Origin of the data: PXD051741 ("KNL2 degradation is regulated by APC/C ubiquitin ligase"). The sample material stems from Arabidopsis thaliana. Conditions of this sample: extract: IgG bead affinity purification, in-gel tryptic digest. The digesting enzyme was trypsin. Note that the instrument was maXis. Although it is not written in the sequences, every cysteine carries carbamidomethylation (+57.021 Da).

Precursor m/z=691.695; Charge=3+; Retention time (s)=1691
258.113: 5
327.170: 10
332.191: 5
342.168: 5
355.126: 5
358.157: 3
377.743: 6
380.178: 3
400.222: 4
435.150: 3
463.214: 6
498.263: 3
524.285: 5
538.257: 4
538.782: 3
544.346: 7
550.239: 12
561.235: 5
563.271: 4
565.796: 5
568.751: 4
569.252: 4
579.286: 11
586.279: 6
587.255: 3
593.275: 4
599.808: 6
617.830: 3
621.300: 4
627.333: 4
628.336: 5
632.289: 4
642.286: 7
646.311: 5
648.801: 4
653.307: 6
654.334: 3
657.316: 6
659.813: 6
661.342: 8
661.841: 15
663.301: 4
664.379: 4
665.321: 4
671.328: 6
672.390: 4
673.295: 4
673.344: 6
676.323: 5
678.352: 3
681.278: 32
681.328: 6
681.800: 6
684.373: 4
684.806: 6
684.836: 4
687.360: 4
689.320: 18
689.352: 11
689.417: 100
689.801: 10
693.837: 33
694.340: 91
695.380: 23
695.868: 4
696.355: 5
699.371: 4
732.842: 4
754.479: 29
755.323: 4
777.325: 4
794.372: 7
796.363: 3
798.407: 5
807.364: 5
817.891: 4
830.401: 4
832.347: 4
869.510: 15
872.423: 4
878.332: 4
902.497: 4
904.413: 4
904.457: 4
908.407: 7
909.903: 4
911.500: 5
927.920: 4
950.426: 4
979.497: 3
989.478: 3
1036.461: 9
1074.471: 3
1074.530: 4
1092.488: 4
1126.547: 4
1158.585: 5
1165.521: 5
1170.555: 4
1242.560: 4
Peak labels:
332.191  y3
544.346  y5
754.479  y7
377.743  y7^2
869.510  y8
989.478  b9
Peptide call: IVKEESSESSQDPILVGQK, highly likely
PTMs: none; Molecular formula: C88H149N23O34; Theoretical neutral mass: 2072.0637 Da; Intensity explained: 8%; Bonds covered: 5 of 18; Observed mass: 2072.063 Da; Order not shown by the fragments: I1-S9, S10-Q11, P13-I14, L15-V16, G17-K19